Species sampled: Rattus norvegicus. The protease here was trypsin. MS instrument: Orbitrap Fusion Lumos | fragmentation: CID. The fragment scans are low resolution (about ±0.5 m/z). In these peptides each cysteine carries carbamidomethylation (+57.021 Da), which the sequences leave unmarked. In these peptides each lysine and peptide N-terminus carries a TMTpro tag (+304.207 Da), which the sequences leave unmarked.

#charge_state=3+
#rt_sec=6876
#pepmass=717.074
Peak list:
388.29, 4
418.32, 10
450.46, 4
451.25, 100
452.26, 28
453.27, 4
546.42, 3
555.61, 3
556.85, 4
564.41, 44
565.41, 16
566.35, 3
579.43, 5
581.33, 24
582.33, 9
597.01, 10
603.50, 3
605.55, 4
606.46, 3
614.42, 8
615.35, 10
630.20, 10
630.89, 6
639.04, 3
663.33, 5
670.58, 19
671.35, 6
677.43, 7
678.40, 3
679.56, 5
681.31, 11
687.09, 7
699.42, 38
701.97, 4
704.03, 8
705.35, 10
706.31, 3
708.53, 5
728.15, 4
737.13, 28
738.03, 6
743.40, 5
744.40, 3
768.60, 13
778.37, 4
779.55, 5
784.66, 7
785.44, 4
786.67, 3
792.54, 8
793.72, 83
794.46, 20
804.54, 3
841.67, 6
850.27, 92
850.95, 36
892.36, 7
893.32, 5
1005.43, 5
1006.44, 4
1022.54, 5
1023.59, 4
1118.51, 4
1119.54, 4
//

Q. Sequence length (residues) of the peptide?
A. 13 amino acid residues.

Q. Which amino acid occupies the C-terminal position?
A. Lysine, symbol K.

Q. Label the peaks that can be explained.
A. {"y1": 451.25, "y2": 564.41, "y4": 792.54, "b1": 418.32, "b2": 581.33, "b4": 779.55, "b6": 1022.54, "b10²⁺": 737.13, "b11²⁺": 793.72, "b12²⁺": 850.27, "b8-H2O²⁺": 597.01, "b9-H2O²⁺": 670.58, "y1 13C": 452.26, "y2 13C": 565.41, "b2 13C": 582.33}

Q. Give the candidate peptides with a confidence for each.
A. LYPTDQSTFDLLK
Estimated confidence: 99%

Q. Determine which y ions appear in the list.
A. y1, y2 and y4.

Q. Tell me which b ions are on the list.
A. b1, b2, b4, b6, b10, b11 and b12.

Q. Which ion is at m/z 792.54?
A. At m/z 792.54: y4, corresponding to the last 4 residues (DLLK), charge 1+.

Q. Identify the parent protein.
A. Glucocorticoid receptor (Nr3c1, P06536), residues 204 to 216; number of other genes with the same peptide: 1.